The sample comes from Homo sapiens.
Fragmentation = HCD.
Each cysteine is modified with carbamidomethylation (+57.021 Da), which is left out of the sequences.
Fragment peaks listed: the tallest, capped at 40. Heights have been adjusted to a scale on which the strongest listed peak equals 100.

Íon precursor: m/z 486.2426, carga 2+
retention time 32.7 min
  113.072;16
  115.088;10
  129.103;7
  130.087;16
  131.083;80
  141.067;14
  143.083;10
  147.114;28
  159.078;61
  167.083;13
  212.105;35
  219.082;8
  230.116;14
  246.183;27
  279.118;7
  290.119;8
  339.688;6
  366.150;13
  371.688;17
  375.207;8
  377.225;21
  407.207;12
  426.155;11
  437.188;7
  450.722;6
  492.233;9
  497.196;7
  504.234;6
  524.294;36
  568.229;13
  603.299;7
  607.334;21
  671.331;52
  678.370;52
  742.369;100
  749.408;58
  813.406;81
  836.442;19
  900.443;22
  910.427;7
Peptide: ASAAM(ox)FMVK
Confidence: high
Calculated monoisotopic mass: 970.4616 Da; Precursor error: +9.3 ppm; Share of listed intensity explained: 93%; Bond coverage: 8 of 8; Species: Homo sapiens; Neutral mass: 970.471 Da; Order not shown by the fragments: none
Ion assignments:
  113.072;16 ?
  115.088;10 internal AA-CO
  129.103;7 y1-H2O
  130.087;16 y1-NH3
  131.083;80 a2
  141.067;14 b2-H2O
  143.083;10 internal AA
  147.114;28 y1
  159.078;61 b2
  167.083;13 ?
  212.105;35 b3-H2O
  219.082;8 internal AM(ox)
  230.116;14 b3
  246.183;27 y2
  279.118;7 internal FM
  290.119;8 internal AAM(ox)
  339.688;6 y6-CH4SO^2
  366.150;13 internal AM(ox)F
  371.688;17 y6^2
  375.207;8 y7-CH4SO^2
  377.225;21 y3
  407.207;12 y7^2
  426.155;11 internal M(ox)FM
  437.188;7 internal AAM(ox)F
  450.722;6 y8^2
  492.233;9 ?
  497.196;7 internal AM(ox)FM
  504.234;6 ?
  524.294;36 y4
  568.229;13 ?
  603.299;7 ?
  607.334;21 y5-CH4SO
  671.331;52 y5
  678.370;52 y6-CH4SO
  742.369;100 y6
  749.408;58 y7-CH4SO
  813.406;81 y7
  836.442;19 y8-CH4SO
  900.443;22 y8
  910.427;7 ?